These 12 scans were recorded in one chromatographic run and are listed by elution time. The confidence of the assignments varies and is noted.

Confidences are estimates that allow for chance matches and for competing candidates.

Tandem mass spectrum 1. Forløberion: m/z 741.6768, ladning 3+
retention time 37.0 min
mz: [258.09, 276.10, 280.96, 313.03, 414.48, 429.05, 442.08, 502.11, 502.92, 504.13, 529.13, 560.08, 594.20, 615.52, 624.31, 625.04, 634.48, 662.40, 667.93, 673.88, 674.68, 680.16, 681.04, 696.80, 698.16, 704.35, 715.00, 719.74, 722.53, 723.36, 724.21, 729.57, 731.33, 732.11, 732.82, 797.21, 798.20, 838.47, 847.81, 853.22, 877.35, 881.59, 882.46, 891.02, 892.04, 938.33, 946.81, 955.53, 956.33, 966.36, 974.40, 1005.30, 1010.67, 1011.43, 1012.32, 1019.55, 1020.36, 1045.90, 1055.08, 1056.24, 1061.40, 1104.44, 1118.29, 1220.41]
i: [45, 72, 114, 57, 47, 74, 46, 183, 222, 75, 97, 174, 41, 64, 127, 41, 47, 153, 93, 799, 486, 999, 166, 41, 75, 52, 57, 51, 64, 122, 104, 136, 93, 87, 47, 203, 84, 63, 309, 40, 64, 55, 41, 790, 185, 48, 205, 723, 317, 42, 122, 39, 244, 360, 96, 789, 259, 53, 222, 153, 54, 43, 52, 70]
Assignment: LAQESTMDVEN[Deamidated]DKQQLDEK via the M+1 peak
Match probability: 90%
Close rivals: none in contention
Matched peaks:
- 258.09: y2-H2O
- 276.10: y2
- 313.03: b3
- 442.08: b4
- 529.13: b5
- 560.08: y9(2+)
- 624.31: y10(2+)
- 667.93: b12(2+)
- 673.88: y11(2+)
- 680.16: y17(3+)
- 731.33: y12(2+)
- 797.21: y13(2+)
- 838.47: y14-H2O(2+)
- 847.81: y14(2+)
- 891.02: y15(2+)
- 955.53: y16(2+)
- 974.40: b17(2+)
- 1010.67: y17-H2O(2+)
- 1019.55: y17(2+)
- 1055.08: y18(2+)
- 1104.44: b10

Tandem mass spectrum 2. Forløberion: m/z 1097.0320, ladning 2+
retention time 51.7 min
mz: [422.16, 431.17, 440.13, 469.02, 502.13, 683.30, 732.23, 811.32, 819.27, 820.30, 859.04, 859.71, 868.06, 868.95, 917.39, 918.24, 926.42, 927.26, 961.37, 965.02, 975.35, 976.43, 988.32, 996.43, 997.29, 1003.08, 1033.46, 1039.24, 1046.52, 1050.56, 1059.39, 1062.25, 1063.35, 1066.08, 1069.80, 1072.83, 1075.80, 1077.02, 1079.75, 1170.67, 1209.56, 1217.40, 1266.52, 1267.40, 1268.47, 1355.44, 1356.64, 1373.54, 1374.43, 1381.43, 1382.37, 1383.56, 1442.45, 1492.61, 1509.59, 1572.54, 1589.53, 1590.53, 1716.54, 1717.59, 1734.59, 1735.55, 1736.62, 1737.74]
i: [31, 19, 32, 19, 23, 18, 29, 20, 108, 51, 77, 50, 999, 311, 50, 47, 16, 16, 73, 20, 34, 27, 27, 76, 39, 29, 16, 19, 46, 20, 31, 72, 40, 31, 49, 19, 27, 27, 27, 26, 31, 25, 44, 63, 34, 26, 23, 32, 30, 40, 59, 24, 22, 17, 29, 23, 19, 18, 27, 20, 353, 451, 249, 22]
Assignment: SLASVPQQN[Deamidated]GFSGVSETAGAQR via the M+1 peak
Match probability: 90%
Close rivals: none in contention
Matched peaks:
- 440.13: b5-H2O
- 502.13: y5
- 732.23: y7
- 811.32: b8
- 819.27: y8
- 820.30: y8 iso1
- 868.06: y17(2+)
- 917.39: y18(2+)
- 918.24: y9
- 975.35: y10
- 996.43: y20(2+)
- 1062.25: y11
- 1063.35: y11 iso1
- 1217.40: b12
- 1266.52: y13
- 1355.44: b14-H2O
- 1373.54: b14
- 1374.43: b14 iso1
- 1381.43: y14
- 1442.45: b15-H2O
- 1509.59: y15
- 1572.54: b16-NH3
- 1589.53: b16
- 1590.53: b16 iso1
- 1716.54: y17-H2O
- 1734.59: y17
- 1735.55: y17 iso1

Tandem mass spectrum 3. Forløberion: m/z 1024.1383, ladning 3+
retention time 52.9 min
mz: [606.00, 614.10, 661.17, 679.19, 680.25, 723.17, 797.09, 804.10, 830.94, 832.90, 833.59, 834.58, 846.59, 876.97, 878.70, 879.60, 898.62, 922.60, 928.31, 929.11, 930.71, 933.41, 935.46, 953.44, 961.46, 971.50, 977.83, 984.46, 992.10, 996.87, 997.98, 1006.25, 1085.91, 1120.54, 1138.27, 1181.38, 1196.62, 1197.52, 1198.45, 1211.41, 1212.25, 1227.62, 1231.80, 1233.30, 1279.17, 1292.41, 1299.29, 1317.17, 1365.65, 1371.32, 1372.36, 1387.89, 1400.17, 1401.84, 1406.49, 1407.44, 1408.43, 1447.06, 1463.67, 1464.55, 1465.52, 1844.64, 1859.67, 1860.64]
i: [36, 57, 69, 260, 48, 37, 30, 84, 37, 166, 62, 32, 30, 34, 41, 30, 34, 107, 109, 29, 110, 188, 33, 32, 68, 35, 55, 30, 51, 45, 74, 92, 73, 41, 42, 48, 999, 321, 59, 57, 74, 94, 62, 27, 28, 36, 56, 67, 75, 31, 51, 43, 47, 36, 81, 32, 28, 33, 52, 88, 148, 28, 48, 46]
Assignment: no reliable match

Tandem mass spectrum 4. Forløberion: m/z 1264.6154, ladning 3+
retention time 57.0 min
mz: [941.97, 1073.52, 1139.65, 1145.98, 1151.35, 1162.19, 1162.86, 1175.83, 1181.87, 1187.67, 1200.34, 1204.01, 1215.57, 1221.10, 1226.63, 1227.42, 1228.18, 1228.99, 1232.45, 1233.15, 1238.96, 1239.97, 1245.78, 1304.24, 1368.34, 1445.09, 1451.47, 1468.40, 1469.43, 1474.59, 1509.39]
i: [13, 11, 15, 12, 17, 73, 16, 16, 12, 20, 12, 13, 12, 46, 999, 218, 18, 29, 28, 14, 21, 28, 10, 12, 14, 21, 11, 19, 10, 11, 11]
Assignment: none found

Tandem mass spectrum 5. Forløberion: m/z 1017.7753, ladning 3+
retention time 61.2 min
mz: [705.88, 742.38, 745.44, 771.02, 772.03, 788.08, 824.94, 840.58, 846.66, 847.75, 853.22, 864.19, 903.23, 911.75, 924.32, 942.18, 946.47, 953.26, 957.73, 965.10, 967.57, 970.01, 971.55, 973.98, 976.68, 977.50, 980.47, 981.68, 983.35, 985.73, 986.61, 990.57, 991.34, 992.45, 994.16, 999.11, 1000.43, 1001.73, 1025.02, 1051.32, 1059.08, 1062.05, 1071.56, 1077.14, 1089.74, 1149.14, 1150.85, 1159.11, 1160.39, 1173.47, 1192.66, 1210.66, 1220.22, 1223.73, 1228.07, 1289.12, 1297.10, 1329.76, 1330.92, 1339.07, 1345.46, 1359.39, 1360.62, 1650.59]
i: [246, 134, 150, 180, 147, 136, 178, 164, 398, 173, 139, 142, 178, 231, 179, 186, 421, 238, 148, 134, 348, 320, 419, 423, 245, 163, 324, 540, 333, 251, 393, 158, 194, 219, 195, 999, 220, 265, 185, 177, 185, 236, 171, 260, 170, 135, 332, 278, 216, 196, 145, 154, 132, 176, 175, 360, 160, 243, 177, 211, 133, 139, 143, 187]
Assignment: none found

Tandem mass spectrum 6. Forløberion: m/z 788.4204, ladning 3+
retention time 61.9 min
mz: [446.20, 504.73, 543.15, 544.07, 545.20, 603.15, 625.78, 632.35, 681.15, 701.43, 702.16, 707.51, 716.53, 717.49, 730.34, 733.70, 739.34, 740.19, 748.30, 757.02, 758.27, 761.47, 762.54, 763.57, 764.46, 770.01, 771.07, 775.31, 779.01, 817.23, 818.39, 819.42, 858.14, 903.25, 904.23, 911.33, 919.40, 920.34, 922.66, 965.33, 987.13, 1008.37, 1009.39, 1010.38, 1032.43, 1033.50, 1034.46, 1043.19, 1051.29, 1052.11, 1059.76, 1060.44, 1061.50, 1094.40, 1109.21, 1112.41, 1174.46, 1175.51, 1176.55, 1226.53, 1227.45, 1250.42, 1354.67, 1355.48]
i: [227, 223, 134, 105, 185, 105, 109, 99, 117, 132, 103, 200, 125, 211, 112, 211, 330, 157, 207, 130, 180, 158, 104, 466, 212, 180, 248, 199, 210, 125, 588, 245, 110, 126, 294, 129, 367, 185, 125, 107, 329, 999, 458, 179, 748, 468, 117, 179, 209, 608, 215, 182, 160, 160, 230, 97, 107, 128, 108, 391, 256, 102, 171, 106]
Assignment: FLEEEVRPLLKPYGNEMAVK via the M+1 peak
Match probability: 85%
Close rivals: none in contention
Matched peaks:
- 504.73: y9(2+)
- 625.78: y11(2+)
- 717.49: b12-H2O(2+)
- 730.34: y13(2+) or y7-H2O
- 739.34: y19(3+) or b19(3+)
- 748.30: y7
- 858.14: y15(2+)
- 903.25: b7
- 911.33: y8
- 922.66: y16(2+)
- 987.13: y17(2+)
- 1008.37: y9
- 1009.39: y9 iso1
- 1226.53: b10
- 1227.45: b10 iso1
- 1354.67: b11
- 1355.48: b11 iso1

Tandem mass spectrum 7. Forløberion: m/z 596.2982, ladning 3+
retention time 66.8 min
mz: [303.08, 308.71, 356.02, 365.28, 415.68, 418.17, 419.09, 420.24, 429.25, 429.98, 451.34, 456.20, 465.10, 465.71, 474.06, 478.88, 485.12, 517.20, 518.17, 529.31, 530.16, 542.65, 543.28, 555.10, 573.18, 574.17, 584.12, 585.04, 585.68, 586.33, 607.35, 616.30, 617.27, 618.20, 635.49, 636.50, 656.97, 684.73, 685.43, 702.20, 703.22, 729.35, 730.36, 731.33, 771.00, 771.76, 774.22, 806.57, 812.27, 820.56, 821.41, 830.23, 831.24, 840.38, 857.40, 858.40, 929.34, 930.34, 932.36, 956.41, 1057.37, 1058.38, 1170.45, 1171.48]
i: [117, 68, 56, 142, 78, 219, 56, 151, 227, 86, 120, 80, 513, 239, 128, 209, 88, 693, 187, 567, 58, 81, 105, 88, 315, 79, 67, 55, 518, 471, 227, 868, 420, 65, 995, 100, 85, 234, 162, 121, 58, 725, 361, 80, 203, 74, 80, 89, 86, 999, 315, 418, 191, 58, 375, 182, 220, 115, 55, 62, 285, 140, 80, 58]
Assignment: unassigned

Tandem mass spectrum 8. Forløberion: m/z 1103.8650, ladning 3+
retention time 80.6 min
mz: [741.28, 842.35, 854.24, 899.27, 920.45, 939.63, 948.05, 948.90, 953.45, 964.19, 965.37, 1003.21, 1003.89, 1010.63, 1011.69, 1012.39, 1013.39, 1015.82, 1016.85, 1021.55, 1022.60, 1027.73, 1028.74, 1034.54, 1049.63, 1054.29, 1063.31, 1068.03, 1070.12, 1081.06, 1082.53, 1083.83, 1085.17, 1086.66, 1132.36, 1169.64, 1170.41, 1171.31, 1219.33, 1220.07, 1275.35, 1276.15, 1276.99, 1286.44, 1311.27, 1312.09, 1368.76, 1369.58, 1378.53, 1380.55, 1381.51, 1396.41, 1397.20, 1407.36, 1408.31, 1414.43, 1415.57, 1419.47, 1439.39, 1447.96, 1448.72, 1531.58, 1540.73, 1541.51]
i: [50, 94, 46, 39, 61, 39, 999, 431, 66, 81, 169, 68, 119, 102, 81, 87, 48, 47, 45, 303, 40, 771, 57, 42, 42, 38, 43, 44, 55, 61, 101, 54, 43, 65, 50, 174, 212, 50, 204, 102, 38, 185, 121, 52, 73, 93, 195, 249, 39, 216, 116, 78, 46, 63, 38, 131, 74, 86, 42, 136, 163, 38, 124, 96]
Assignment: EVWGTN[Deamidated]ALVEWQPPKDDGNSEITGYFVQK via the M+1 peak
Match probability: 90%
Close rivals: none in contention
Matched peaks:
- 842.35: y7
- 948.05: y17(2+)
- 953.45: b9-H2O
- 1012.39: b18(2+) or y18(2+)
- 1021.55: y27-H2O(3+)
- 1027.73: y27(3+)
- 1082.53: b10-H2O
- 1169.64: y20(2+)
- 1219.33: y21(2+)
- 1311.27: y23(2+)
- 1368.76: y24(2+)
- 1419.47: y25(2+)
- 1447.96: y26(2+)
- 1540.73: y27(2+)

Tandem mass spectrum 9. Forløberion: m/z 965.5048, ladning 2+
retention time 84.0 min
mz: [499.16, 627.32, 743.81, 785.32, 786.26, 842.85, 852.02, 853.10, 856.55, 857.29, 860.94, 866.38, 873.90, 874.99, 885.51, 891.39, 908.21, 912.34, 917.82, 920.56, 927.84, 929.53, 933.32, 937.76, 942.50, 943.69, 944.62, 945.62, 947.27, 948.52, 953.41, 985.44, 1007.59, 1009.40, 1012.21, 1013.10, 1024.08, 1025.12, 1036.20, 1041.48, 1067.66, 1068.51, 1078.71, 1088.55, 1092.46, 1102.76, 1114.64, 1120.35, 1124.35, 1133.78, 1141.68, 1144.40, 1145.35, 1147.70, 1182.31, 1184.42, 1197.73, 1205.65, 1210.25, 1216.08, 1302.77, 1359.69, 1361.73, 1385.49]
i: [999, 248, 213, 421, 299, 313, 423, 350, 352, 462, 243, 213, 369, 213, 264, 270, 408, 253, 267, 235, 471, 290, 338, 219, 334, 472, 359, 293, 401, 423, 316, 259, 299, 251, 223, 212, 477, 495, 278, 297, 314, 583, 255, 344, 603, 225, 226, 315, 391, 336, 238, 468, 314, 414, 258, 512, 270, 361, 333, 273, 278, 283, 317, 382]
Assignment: LLQTDDEEEAGLLELLK via the M+1 peak
Match probability: 35%
Close rivals: none in contention
Matched peaks:
- 785.32: y7
- 852.02: y15(2+)
- 856.55: y8
- 985.44: y9
- 1114.64: y10
- 1144.40: b10
- 1145.35: b10 iso1

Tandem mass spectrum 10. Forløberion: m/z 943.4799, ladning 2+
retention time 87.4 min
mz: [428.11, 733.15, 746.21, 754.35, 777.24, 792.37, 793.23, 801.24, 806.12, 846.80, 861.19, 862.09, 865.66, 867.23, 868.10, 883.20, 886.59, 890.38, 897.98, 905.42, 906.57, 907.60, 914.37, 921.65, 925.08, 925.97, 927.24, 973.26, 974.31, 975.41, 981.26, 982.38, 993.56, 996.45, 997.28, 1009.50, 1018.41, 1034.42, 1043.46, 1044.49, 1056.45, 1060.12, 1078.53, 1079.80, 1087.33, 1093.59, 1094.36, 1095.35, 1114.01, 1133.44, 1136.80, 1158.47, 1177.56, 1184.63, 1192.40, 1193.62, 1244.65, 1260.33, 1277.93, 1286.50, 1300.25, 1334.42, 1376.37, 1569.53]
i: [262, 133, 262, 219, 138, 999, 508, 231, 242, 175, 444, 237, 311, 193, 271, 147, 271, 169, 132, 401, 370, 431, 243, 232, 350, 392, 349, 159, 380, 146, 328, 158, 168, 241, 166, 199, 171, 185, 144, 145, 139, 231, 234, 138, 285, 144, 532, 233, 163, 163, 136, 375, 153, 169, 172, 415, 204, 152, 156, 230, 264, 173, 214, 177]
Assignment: no confident match

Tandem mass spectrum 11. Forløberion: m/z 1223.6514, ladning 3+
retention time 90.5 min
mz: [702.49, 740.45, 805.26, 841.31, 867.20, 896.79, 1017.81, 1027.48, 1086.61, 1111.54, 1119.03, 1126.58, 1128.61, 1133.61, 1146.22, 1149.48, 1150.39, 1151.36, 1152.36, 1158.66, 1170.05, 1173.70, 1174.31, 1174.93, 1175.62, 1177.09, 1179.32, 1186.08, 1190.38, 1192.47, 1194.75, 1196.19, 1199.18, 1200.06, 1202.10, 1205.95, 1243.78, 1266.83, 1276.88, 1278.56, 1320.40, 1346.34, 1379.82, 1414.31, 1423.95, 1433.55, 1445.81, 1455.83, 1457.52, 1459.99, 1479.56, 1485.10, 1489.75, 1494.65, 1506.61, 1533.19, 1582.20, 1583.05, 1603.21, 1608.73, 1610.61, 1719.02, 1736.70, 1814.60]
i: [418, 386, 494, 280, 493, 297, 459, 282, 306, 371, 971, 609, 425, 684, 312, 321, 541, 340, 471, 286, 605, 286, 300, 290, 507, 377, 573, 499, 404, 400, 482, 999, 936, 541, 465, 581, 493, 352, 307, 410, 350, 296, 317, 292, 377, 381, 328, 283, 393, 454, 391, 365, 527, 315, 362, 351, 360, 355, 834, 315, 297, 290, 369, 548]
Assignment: LQVFLNTYGIQTQTPQQVEPIQ[Deamidated]IWPQQELVK via the M+1 peak
Match probability: 55%
Close rivals: none in contention
Matched peaks:
- 841.31: y7
- 1027.48: y8
- 1149.48: b10
- 1196.19: y20(2+)
- 1414.31: b24(2+)
- 1506.61: b13
- 1608.73: y13

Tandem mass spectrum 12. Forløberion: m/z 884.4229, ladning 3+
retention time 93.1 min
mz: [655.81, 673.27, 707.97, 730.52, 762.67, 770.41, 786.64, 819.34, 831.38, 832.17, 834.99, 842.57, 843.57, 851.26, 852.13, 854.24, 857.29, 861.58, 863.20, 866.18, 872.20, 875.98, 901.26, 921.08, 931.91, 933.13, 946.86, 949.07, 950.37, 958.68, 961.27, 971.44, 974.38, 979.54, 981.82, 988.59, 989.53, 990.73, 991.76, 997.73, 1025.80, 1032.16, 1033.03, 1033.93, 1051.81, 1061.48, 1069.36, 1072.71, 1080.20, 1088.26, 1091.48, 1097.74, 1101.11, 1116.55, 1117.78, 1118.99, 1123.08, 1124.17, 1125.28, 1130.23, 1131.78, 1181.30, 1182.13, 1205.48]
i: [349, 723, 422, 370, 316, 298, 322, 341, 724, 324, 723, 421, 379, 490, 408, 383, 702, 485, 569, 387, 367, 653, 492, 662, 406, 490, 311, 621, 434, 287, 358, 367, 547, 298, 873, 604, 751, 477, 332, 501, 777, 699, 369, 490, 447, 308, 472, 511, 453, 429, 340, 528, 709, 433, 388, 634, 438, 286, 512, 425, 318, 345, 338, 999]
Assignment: no confident match

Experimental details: Proteins were proteolysed with trypsin. The peptide ions were fragmented by CID. MS2 resolution: low (0.5 m/z tolerance).